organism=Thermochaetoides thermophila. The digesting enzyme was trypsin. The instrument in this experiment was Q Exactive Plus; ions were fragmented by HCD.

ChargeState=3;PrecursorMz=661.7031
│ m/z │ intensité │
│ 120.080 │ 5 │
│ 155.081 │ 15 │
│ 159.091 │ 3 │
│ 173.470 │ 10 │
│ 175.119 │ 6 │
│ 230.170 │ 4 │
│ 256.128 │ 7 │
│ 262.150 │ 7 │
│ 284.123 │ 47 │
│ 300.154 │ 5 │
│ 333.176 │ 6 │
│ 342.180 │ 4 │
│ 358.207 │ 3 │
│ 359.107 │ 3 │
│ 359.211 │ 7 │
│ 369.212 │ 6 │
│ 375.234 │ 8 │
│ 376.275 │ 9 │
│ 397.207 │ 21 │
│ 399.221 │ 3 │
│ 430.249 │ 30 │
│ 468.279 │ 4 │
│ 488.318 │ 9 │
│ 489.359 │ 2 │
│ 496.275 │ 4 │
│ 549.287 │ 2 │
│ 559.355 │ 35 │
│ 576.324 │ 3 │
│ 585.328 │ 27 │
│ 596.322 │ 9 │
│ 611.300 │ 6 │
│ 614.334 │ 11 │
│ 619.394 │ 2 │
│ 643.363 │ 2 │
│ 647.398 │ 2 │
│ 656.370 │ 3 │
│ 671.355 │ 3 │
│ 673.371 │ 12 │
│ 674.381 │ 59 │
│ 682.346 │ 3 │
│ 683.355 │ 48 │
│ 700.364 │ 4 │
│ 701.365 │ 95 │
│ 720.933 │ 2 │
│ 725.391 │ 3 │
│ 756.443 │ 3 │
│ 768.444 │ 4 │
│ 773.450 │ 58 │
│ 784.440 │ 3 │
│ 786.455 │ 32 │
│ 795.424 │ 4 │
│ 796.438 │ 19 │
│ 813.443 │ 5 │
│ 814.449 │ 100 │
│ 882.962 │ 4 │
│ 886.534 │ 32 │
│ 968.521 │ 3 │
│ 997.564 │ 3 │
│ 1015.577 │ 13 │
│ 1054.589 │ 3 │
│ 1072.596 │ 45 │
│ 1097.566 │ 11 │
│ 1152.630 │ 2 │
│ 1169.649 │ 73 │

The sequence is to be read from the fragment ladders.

The precursor is at m/z 661.7031, its charge is 3+, and its neutral mass is 1982.087 Da.

y ladder, starting at 19.018 for water plus a proton, read from the C-terminus:
y1 175.119: +156.101 = R
y2 262.150: +87.031 = S
y3 375.234: +113.084 = L/I
y4 488.318: +113.084 = L/I
y5 559.355: +71.037 = A
y6 674.381: +115.026 = D
y7 773.450: +99.069 = V
y8 886.534: +113.084 = L/I
y9 1015.577: +129.043 = E
y10 1072.596: +57.019 = G
y11 1169.649: +97.053 = P
MH+ exceeds the last y ion by 813.45, corresponding to a gap (residues unknown)

b ladder from the N-terminus, baseline proton = 1.007:
b1 359.211: +358.204 = E with the terminal +229.16
b2 430.249: +71.038 = A
b4 614.334: +184.085 = a gap that may be P + S (this step gives no order)
b5 701.365: +87.031 = S
b6 814.449: +113.084 = L/I
b8 968.521: +154.072 = a gap that may be G + P (this step gives no order)
b9 1097.566: +129.045 = E

These steps get as far as [TMT6plex]-EA[184.085]SLPGELVDALLSR, leaving the gaps open. Read L as L or I.

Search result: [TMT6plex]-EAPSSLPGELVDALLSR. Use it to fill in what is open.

184.085 Da is PS, whose residues add up to 184.085.
Peptide mass: 1982.089 Da (calculated).

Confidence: 0.99
Fragment annotation: {"b6": 814.449, "b5": 701.365, "y11": 1169.649, "y6": 674.381, "y7": 773.450, "b5-H2O": 683.355, "int(PGE)": 284.123, "y10": 1072.596, "y5": 559.355, "a6": 786.455, "y8": 886.534, "b2": 430.249, "y11^2": 585.328, "int(LPGE)": 397.207, "b6-H2O": 796.438, "int(PG)": 155.081, "y9": 1015.577, "a5": 673.371, "b9": 1097.566, "b4": 614.334, "y4": 488.318, "b4-H2O": 596.322, "y3": 375.234, "y2": 262.150, "int(APS)": 256.128, "b1": 359.211, "int(PGELVD)": 611.300, "y1": 175.119, "int(GEL)": 300.154, "int(PGELV)": 496.275, "tag ion": 230.170, "y11-H2O^2": 576.324, "int(GELV)": 399.221, "b8": 968.521, "y10-H2O": 1054.589, "y9-H2O": 997.564, "y3-NH3": 358.207, "y6-H2O": 656.370, "y11-NH3": 1152.630}